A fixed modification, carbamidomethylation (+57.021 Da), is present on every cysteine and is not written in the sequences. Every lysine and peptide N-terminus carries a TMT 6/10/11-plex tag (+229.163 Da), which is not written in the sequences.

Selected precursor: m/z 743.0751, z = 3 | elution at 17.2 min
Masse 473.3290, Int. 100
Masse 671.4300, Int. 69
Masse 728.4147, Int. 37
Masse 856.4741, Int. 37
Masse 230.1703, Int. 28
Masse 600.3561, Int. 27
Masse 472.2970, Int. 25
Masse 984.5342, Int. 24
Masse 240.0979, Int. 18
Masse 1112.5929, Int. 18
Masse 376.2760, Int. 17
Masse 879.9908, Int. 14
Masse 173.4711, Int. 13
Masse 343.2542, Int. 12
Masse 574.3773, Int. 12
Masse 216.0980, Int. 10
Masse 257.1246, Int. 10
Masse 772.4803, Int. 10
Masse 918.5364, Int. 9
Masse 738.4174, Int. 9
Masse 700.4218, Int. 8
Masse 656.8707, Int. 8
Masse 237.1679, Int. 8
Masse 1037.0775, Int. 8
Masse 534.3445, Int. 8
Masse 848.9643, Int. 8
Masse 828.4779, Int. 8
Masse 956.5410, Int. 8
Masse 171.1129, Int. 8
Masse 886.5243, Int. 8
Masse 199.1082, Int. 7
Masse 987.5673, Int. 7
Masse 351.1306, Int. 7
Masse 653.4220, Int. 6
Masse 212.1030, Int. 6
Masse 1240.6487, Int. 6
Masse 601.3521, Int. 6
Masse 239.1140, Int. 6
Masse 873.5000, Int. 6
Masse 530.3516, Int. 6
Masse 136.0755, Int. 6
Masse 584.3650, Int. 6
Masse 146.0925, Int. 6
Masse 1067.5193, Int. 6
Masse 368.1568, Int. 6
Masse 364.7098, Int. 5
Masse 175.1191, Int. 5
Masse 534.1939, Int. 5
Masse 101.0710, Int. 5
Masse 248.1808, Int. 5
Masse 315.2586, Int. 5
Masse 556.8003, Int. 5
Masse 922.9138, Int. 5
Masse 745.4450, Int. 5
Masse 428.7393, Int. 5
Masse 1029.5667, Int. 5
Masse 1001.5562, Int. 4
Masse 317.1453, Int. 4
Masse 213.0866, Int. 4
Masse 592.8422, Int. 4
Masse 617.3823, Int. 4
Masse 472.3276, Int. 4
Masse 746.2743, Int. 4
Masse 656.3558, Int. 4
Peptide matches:
* LEQQQQQQTNTPTPK: 99%
Modified residues: only the fixed ones | Formula: C89[13C]8H161N25[15N]2O32 | Calculated monoisotopic mass: 2226.2010 Da | Mass error: +1.1 ppm | Backbone bonds with an ion: 14 of 14 | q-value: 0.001 | Source protein: Putative transcription elongation factor (CTHT_0060860, G0SF55) | Location: 93-107 | Organism: Chaetomium thermophilum | Measured neutral mass: 2226.203 Da | Residues whose order the peaks leave open: none
Assignments:
101.0710 → Imm-Q
171.1129 → internal TP-CO
199.1082 → internal TP
216.0980 → internal TN
230.1703 → whole tag
237.1679 → y2++
257.1246 → internal QQ
315.2586 → a1
317.1453 → internal TNT
343.2542 → b1
376.2760 → y1
472.2970 → b2
473.3290 → y2
574.3773 → y3
600.3561 → b3
653.4220 → y4-H2O
671.4300 → y4
700.4218 → a4
728.4147 → b4
772.4803 → y5
828.4779 → a5
856.4741 → b5
886.5243 → y6
956.5410 → a6
984.5342 → b6
987.5673 → y7
1112.5929 → b7
1240.6487 → b8

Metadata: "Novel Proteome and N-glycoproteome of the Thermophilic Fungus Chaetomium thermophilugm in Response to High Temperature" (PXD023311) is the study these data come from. Species sampled: Thermochaetoides thermophila. Recorded for this sample: strain: CGMCC 3.17990; material: mycelium; medium: CCM medium; time: 3 days growth; temperature: 30, 50 and 55 °C mixed in one TMT set; fraction: 2. Digestion: trypsin. The peptide ions were fragmented by HCD; the mass spectrometer was Q Exactive Plus.